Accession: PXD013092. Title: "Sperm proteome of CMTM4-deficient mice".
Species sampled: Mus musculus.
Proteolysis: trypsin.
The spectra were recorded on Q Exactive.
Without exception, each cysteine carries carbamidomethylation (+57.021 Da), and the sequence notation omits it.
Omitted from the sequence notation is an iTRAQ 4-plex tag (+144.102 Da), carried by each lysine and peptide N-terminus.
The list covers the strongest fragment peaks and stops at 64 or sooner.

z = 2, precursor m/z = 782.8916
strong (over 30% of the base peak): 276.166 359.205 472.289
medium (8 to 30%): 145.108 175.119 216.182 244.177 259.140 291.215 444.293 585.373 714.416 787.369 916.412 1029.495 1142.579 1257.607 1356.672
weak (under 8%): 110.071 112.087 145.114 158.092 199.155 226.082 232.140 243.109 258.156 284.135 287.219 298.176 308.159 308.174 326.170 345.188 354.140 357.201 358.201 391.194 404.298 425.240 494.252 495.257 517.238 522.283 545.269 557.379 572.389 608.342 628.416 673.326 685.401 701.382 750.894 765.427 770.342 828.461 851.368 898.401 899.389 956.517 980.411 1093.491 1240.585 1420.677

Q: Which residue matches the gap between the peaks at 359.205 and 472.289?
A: The spacing of 113.084 matches leucine or isoleucine (L/I), whose residue mass is 113.084.

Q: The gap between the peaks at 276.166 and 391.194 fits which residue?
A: Gap of 115.028 observed, consistent with residue mass 115.027 for aspartate (D).

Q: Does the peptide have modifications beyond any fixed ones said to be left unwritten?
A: Yes, this peptide has oxidation on M9.

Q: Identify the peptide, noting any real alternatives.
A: VDILENQAM(ox)DTR, probability 0.99

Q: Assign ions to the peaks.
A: 175.119 -> y1 | 276.166 -> y2 | 391.194 -> y3 | 851.368 -> y7 | 980.411 -> y8 | 1093.491 -> y9 | 244.177 -> b1 | 359.205 -> b2 | 472.289 -> b3 | 585.373 -> b4 | 714.416 -> b5 | 828.461 -> b6 | 956.517 -> b7 | 158.092 -> y1-NH3 | 258.156 -> y2-H2O | 259.140 -> y2-NH3 | 545.269 -> y5-CH4SO | 673.326 -> y6-CH4SO | 787.369 -> y7-CH4SO | 916.412 -> y8-CH4SO | 1029.495 -> y9-CH4SO | 1142.579 -> y10-CH4SO | 1257.607 -> y11-CH4SO | 216.182 -> a1 | 444.293 -> a3 | 557.379 -> a4 | 750.894 -> precursor-CH4SO++ | 243.109 -> int(NQ) | 112.087 -> immonium R-NH3 | 145.108 -> whole tag

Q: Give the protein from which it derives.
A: Glutathione S-transferase Mu 2 (Gstm2, P15626), residues 97 to 108.

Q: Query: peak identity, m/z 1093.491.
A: m/z: 1093.491 | Ion: y9 | Description: the last 9 residues (LENQAMDTR), charge 1+

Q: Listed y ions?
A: y1, y2, y3, y7, y8 and y9.

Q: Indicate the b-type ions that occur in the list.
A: b1, b2, b3, b4, b5, b6 and b7.